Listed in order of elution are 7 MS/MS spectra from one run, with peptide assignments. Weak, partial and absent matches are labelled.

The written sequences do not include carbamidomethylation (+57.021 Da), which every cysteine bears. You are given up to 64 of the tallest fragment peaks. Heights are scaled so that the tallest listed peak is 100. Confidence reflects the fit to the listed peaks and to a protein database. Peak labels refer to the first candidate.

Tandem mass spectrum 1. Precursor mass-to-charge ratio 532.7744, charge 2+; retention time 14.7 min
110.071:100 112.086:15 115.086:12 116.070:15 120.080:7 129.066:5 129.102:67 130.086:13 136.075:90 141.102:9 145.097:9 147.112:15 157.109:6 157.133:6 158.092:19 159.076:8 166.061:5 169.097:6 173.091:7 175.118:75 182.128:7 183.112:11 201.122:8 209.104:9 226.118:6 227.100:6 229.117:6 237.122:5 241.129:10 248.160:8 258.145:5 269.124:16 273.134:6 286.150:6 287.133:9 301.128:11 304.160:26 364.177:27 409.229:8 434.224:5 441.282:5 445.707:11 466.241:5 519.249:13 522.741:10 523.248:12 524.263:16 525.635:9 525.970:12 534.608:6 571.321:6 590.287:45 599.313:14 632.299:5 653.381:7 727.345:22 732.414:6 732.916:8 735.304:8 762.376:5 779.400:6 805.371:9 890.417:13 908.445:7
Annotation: [(175.118, "y1"), (466.241, "y3"), (779.400, "y6"), (908.445, "y7"), (286.150, "b2"), (599.313, "b5"), (762.376, "b6"), (157.109, "y1-H2O"), (158.092, "y1-NH3"), (269.124, "b2-NH3"), (571.321, "a5"), (524.263, "prec-NH3^2"), (112.086, "imm. R-NH3"), (136.075, "imm. Y")]
Top hit: REALEYQR
Confidence: 98%
Formula: C45H73N15O15 | Theoretical neutral mass: 1063.5411 Da | Precursor error: -6.4 ppm | Taxon: Homo sapiens | Order not shown by the fragments: A3-E5

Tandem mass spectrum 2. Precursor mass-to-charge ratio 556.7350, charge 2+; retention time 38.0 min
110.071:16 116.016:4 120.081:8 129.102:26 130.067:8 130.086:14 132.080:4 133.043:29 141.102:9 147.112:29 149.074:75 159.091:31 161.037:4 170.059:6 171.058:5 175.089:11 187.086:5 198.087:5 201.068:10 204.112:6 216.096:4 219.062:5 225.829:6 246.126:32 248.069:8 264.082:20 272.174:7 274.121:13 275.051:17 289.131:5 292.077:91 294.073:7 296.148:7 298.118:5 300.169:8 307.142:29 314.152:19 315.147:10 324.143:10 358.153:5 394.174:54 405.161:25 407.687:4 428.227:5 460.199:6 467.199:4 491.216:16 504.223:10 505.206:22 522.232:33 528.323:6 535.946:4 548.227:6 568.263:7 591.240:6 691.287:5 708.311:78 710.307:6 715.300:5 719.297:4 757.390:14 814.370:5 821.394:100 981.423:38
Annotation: [(147.112, "y1"), (307.142, "y2"), (394.174, "y3"), (522.232, "y4"), (708.311, "y5"), (821.394, "y6"), (981.423, "y7"), (491.216, "y7^2"), (292.077, "b2"), (405.161, "b3"), (591.240, "b4"), (719.297, "b5"), (129.102, "y1-H2O"), (130.086, "y1-NH3"), (289.131, "y2-H2O"), (504.223, "y4-H2O"), (505.206, "y4-NH3"), (691.287, "y5-NH3"), (264.082, "a2"), (548.227, "prec-NH3^2"), (198.087, "int. QS-H2O"), (216.096, "int. QS"), (246.126, "int. CL-CO"), (248.069, "int. SC"), (272.174, "int. LW-CO"), (274.121, "int. CL"), (300.169, "int. LW"), (315.147, "int. WQ"), (428.227, "int. LWQ"), (460.199, "int. CLW"), (133.043, "imm. C(cam)"), (159.091, "imm. W")]
Top hit: MCLWQSCK
Confidence: 99%
Formula: C46H73N13O13S3 | Theoretical neutral mass: 1111.4613 Da | Precursor error: -5.3 ppm | Taxon: Homo sapiens | Order not shown by the fragments: none

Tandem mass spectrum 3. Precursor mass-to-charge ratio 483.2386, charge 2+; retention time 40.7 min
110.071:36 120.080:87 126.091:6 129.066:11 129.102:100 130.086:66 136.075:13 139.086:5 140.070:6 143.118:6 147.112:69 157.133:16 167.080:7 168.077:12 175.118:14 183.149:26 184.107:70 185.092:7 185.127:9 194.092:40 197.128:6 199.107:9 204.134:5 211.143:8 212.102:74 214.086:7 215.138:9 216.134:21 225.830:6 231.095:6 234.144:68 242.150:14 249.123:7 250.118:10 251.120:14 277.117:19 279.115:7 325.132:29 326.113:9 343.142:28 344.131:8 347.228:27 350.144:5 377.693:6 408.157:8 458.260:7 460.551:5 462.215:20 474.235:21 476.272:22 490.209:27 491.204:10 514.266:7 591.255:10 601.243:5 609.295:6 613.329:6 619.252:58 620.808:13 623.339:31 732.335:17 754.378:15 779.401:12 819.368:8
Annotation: [(147.112, "y1"), (234.144, "y2"), (347.228, "y3"), (476.272, "y4"), (623.339, "y5"), (754.378, "y6"), (377.693, "y6^2"), (212.102, "b2"), (343.142, "b3"), (490.209, "b4"), (619.252, "b5"), (732.335, "b6"), (819.368, "b7"), (129.102, "y1-H2O"), (130.086, "y1-NH3"), (216.134, "y2-H2O"), (458.260, "y4-H2O"), (194.092, "b2-H2O"), (325.132, "b3-H2O"), (326.113, "b3-NH3"), (601.243, "b5-H2O"), (184.107, "a2"), (462.215, "a4"), (591.255, "a5"), (474.235, "prec-H2O^2"), (249.123, "int. FE-CO"), (251.120, "int. MF-CO"), (277.117, "int. FE"), (279.115, "int. MF"), (408.157, "int. MFE"), (120.080, "imm. F")]
Top hit: QT[-18.0106]MFELSK
Confidence: 90%
Formula: C43H68N10O13S | Theoretical neutral mass: 964.4688 Da | Precursor error: -6.4 ppm | Taxon: Homo sapiens | Order not shown by the fragments: Q1-T2

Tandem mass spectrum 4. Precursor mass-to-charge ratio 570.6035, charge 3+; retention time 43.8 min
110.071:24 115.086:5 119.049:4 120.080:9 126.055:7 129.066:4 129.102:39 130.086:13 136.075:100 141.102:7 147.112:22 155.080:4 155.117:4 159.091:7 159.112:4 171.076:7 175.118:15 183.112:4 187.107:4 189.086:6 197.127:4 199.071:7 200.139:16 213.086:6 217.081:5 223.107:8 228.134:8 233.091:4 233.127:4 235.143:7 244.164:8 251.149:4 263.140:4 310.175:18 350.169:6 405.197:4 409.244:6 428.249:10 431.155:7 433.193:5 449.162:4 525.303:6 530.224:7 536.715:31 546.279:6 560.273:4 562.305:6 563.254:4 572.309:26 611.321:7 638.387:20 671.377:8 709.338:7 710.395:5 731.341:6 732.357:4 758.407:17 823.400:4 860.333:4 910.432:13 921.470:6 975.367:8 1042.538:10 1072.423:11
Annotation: [(147.112, "y1"), (244.164, "y2"), (975.367, "y9"), (1072.423, "y10"), (536.715, "y10^2"), (428.249, "b4"), (525.303, "b5"), (638.387, "b6"), (129.102, "y1-H2O"), (130.086, "y1-NH3")]
Top hit: KELGPLPDD[-18.0106]DDMASPK
Confidence: 10%
Close rivals: KELGPLPDDD[-18.0106]DMASPK 10%; KELGPLPDDDD[-18.0106]MASPK 10%; KELGPLPDDDDMAS[-18.0106]PK 5%

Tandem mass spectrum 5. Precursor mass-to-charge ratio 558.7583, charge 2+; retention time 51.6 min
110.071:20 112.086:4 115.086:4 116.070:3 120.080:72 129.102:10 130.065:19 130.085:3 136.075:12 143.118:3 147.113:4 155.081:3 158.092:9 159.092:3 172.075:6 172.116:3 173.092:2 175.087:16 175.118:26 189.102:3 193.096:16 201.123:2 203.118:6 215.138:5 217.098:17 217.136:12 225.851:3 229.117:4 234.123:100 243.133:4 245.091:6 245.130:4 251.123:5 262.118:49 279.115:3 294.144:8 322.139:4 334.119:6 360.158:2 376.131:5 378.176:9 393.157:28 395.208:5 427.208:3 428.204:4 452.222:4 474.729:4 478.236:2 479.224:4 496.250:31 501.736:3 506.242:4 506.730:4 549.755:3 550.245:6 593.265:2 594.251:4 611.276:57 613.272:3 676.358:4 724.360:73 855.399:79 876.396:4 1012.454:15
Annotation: no ion series assigned
Top hit: not identified

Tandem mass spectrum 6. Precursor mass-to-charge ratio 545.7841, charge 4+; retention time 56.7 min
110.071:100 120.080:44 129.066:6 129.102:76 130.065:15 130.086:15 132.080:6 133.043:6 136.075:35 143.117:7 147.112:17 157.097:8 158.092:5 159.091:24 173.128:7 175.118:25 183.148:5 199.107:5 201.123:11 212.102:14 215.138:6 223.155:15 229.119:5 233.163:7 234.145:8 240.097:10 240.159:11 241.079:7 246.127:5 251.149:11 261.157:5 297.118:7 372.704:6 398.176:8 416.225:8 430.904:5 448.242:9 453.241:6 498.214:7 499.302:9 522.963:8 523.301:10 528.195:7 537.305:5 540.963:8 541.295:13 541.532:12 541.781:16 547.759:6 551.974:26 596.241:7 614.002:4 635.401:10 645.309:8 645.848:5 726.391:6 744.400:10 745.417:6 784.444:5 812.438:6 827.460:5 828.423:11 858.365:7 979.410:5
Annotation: [(147.112, "y1"), (234.145, "y2"), (744.400, "y6"), (372.704, "y6^2"), (522.963, "y13^3"), (827.460, "y14^2"), (551.974, "y14^3"), (614.002, "y15^3"), (858.365, "b7"), (498.214, "b8^2"), (129.102, "y1-H2O"), (130.086, "y1-NH3"), (726.391, "y6-H2O"), (240.097, "b2-H2O"), (241.079, "b2-NH3"), (596.241, "b5-H2O"), (541.532, "prec-NH3^4"), (173.128, "int. IS-CO"), (201.123, "int. IS"), (223.155, "int. HI-CO"), (251.149, "int. HI"), (110.071, "imm. H"), (120.080, "imm. F"), (136.075, "imm. Y"), (159.091, "imm. W"), (523.301, "y13^3 isotope"), (541.781, "prec-NH3^4 isotope")]
Top hit: QET[-18.0106]WSPFHISLKPYHISK
Confidence: 70%
Close rivals: QETWS[-18.0106]PFHISLKPYHISK 10%; QE[-18.0106]TWSPFHISLKPYHISK 5%
Taxon: Homo sapiens

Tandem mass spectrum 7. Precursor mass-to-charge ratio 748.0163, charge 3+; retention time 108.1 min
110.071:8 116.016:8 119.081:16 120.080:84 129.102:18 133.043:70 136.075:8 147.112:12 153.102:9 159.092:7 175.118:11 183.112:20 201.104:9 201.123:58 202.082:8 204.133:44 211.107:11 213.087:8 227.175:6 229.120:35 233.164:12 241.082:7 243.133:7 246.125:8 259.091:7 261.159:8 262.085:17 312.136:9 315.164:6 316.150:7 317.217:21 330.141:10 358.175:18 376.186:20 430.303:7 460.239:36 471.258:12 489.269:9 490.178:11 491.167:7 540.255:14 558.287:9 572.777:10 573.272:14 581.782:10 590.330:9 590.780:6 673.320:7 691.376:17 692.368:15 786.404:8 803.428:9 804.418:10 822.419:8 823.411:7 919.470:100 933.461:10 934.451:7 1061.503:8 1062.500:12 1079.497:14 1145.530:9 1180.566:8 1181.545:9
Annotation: [(147.112, "y1"), (204.133, "y2"), (317.217, "y3"), (430.303, "y4"), (590.330, "y5"), (691.376, "y6"), (822.419, "y7"), (919.470, "y8"), (460.239, "y8^2"), (1079.497, "y9"), (540.255, "y9^2"), (1180.566, "y10"), (590.780, "y10^2"), (229.120, "b2"), (376.186, "b3"), (489.269, "b4"), (804.418, "b7"), (933.461, "b8"), (1062.500, "b9"), (129.102, "y1-H2O"), (1061.503, "y9-H2O"), (581.782, "y10-H2O^2"), (211.107, "b2-H2O"), (358.175, "b3-H2O"), (471.258, "b4-H2O"), (558.287, "b5-H2O"), (673.320, "b6-H2O"), (786.404, "b7-H2O"), (1145.530, "b10-H2O"), (201.123, "a2"), (227.175, "int. IL"), (233.164, "int. FL-CO"), (241.082, "int. EE-H2O"), (243.133, "int. LE"), (259.091, "int. EE"), (261.159, "int. FL"), (262.085, "int. TC"), (316.150, "int. LSN[+0.9840]"), (490.178, "int. TCPM"), (120.080, "imm. F"), (133.043, "imm. C(cam)")]
Top hit: EVFLSN[+0.9840]LEETCPMTCILGK
Confidence: 95%
Formula: C96H156N22O33S3 | Theoretical neutral mass: 2241.0367 Da | Precursor error: -4.3 ppm | Taxon: Homo sapiens | Order not shown by the fragments: E1-V2, S5-L7

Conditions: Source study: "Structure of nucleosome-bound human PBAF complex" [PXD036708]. The sample analysed here came from Homo sapiens. Sample details: strain: Expi293F; material: purified recombinant PBAF complex bound to acetylated nucleosome; treatment: DSS cross-linking with ADP-BeF3. The protease used was trypsin. Data were collected with HCD fragmentation on Q Exactive.